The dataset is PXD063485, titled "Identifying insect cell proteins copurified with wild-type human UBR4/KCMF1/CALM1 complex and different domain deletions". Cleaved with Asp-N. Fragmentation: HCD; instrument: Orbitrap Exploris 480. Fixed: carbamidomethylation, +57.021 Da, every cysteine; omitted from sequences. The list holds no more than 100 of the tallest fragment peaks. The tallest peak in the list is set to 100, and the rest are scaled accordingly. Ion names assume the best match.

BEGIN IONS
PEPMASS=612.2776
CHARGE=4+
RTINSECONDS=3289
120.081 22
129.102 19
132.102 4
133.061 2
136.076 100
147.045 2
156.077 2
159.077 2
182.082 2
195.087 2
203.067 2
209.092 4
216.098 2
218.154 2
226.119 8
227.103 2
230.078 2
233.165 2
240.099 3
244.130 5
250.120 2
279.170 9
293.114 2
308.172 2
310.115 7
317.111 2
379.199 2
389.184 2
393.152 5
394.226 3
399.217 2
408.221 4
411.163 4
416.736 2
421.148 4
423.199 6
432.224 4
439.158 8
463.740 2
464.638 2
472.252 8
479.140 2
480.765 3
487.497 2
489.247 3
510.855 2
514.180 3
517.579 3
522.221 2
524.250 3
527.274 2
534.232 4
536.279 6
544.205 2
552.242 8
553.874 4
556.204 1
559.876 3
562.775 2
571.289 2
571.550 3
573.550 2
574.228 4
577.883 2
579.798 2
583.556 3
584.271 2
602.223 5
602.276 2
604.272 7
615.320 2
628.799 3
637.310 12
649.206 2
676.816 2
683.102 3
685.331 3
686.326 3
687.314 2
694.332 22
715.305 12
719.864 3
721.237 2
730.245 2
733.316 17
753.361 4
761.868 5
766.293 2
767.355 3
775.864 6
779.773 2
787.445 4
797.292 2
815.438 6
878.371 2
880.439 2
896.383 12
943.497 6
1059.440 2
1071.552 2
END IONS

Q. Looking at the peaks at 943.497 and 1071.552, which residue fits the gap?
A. Peak-to-peak difference 128.055; matches glutamine (Q), residue mass 128.059.

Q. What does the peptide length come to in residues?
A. Residue count: 20.

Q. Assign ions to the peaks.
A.
* 136.076 = Imm-Y
* 694.332 = b12^2
* 733.316 = y6
* 896.383 = y7
* 637.310 = b11^2
* 715.305 = y6-18
* 226.119 = b2-18
* 472.252 = b8^2
* 439.158 = EDGH internal
* 310.115 = DGH internal
* 604.272 = y5
* 775.864 = b13^2
* 943.497 = b8
* 423.199 = DGHL internal
* 536.279 = b9^2
* 815.438 = b7
* 244.130 = b2
* 408.221 = b7^2
* 787.445 = a7
* 432.224 = y3
* 767.355 = b13-17^2
* 489.247 = y4
* 628.799 = b11-17^2
* 517.579 = b13^3
* 685.331 = b6-17
* 216.098 = SQ internal
* 1059.440 = y8
* 615.320 = b5
* 293.114 = YE internal
* 317.111 = SDN internal
* 463.740 = b8-17^2
* 230.078 = DN internal
* 1071.552 = b9
* 195.087 = GH internal
* 878.371 = y7-18
* 571.289 = b10-17^2
* 203.067 = SD internal
* 579.798 = b10^2
* 308.172 = GHL internal
* 227.103 = b2-17
* 527.274 = b9-18^2
* 399.217 = b7-18^2
* 182.082 = y1
* 556.204 = DNYY internal

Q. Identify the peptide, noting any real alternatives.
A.
1. DKRSQSIQQSDNYYEDGHLY, probability 0.98

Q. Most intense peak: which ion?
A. What appears at m/z 136.076 is Imm-Y, namely the immonium ion of tyrosine.

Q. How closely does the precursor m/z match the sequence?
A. The error is -0.8 ppm, given a calculated m/z of 612.2781.